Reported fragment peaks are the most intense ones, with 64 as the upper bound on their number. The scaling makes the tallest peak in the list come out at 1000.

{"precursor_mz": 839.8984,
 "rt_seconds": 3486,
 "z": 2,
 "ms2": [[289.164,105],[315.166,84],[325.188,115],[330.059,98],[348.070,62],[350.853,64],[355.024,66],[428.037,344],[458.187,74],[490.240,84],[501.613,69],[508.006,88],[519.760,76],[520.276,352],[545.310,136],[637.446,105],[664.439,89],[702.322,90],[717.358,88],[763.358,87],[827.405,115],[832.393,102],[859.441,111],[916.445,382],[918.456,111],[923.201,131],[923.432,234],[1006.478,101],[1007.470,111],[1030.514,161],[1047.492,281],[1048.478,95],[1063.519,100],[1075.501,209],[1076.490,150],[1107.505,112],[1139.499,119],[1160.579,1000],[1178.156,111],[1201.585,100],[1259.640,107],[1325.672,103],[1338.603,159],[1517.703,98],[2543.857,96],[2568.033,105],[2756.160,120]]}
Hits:
1. NSSMVLMAQEVAENR [probable]
Modifications: none; Molecular formula: C67H115N21O25S2; Theoretical neutral mass: 1677.7814 Da; Precursor mass error: +0.5 ppm; Explained intensity: 31%; Bond coverage: 6 of 14; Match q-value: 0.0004; Neutral mass: 1677.782 Da; Order not fixed by the main ion series: N1-M4, A8-Q9, E10-E13, N14-R15
Annotation: 289.164 is y2 | 717.358 is y6 | 763.358 is b7 | 827.405 is y7-H2O | 916.445 is y8 | 1047.492 is y9 | 1160.579 is y10 | 1259.640 is y11

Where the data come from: Proteomics-type runs of Bacillus samples. Experimental condition: organism: Bacillus sp. The proteins were cleaved with trypsin.